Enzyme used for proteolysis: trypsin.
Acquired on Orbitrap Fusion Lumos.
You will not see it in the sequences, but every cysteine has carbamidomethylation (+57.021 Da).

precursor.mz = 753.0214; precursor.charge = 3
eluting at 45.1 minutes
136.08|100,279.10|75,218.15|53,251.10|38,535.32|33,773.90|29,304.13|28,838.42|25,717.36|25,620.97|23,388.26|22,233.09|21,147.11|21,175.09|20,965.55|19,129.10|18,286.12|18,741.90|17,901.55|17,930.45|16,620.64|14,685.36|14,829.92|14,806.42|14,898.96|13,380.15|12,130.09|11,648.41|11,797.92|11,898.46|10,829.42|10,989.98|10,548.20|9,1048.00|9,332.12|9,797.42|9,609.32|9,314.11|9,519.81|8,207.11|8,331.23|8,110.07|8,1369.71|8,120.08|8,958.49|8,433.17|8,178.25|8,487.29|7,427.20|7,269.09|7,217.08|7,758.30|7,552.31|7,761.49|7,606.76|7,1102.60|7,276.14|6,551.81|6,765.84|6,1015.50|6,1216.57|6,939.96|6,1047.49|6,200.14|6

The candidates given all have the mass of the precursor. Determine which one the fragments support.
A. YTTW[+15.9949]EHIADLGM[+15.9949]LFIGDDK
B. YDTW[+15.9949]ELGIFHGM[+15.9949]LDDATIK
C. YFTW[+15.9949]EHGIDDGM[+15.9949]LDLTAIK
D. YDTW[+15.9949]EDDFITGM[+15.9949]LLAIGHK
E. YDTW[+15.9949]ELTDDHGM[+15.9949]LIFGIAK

Final answer: E, YDTW[+15.9949]ELTDDHGM[+15.9949]LIFGIAK. Ion types: b and y; matched: 2 for A, 8 for B, 3 for C, 7 for D and 18 for E.

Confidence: high
Peak annotations: 110.07 -> imm H; 120.08 -> imm F; 129.10 -> y1-H2O; 130.09 -> y1-NH3; 136.08 -> imm Y; 147.11 -> y1; 200.14 -> y2-H2O; 217.08 -> internal DT; 218.15 -> y2; 251.10 -> a2; 276.14 -> internal TW[+15.9949]-CO; 279.10 -> b2; 286.12 -> internal TW[+15.9949]-H2O; 304.13 -> internal TW[+15.9949]; 314.11 -> internal W[+15.9949]E-H2O; 331.23 -> y3; 332.12 -> internal W[+15.9949]E; 380.15 -> b3; 388.26 -> y4; 433.17 -> internal TW[+15.9949]E; 519.81 -> y10-CH4SO^2; 535.32 -> y5; 548.20 -> internal DTW[+15.9949]E; 551.81 -> y10^2; 552.31 -> y10^2 13C; 609.32 -> y11^2; 648.41 -> y6; 685.36 -> y13-CH4SO^2; 717.36 -> y13^2; 741.90 -> y14-CH4SO^2; 761.49 -> y7; 773.90 -> y14^2; 806.42 -> y15-CH4SO^2; 829.42 -> y15-H2O^2; 829.92 -> y15-H2O^2 13C; 838.42 -> y15^2; 901.55 -> y9-CH4SO; 930.45 -> y16-H2O^2; 965.55 -> y9; 989.98 -> y17^2; 1015.50 -> y18-CH4SO^2; 1047.49 -> y18^2; 1102.60 -> y10; 1369.71 -> y13-CH4SO